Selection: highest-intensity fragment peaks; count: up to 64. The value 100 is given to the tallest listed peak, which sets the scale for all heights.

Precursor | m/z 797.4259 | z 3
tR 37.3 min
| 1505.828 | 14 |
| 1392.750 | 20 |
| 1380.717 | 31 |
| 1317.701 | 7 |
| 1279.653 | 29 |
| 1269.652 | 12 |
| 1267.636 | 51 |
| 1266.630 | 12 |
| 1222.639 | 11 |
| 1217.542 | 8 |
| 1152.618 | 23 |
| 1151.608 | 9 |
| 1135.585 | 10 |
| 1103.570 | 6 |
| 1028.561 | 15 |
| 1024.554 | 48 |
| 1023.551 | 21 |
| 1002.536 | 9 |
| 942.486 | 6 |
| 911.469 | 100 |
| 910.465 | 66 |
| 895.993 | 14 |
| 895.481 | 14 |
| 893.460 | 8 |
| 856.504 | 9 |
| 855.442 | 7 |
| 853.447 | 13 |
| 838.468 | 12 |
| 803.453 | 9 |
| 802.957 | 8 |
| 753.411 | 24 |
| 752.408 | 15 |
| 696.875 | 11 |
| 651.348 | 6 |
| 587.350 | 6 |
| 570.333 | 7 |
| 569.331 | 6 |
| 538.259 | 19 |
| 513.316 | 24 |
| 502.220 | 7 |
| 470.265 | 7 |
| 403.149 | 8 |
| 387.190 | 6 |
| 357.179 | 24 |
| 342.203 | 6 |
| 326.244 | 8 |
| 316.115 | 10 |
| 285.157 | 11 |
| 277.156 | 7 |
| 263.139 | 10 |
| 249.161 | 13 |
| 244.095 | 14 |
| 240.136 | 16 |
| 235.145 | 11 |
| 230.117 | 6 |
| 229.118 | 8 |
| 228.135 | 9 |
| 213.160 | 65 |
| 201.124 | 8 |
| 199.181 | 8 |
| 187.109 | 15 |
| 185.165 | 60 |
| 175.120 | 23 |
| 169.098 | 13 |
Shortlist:
* VSAEDVNAVILGGHGDLMVPLQR | near certain
PTMs: none | Error: +5.6 ppm | Explained intensity: 31% | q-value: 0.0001 | Precursor neutral mass: 2389.256 Da
Peak identities: 169.098 b(2)-H2O, 175.120 y(1), 187.109 b(2), 228.135 internal LGG, 240.136 b(3)-H2O, 285.157 internal VNA, 316.115 internal AED, 387.190 b(4), 403.149 internal SAED, 502.220 b(5), 513.316 y(4), 696.875 y(13) 2+, 753.411 y(14) 2+, 802.957 y(15) 2+, 803.453 y(15) 2+ M+1, 838.468 y(16) 2+, 856.504 y(7), 895.481 y(17) 2+, 1002.536 y(19) 2+, 1028.561 y(9), 1151.608 b(12)-NH3, 1222.639 y(11), 1279.653 y(12), 1392.750 y(13), 1505.828 y(14)
Another precursor seems to contribute: VLLDQLGTTISFER, charge 2, m/z 796.44; its peaks: 213.160 b(2), 326.244 b(3), 569.331 b(5), 651.348 y(5), 853.447 y(7), 910.465 y(8), 1023.551 y(9), 1266.630 y(11)

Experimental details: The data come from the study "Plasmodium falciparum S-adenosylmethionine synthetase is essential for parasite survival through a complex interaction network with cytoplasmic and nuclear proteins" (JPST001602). Recorded for this sample: organism: Plasmodium falciparum; strain: NF54; extract: streptavidin pull-down of biotinylated proteins; method: nanoLC-MS/MS Orbitrap Exploris 480 DDA positive mode. Digestion enzyme: trypsin. These are HCD spectra.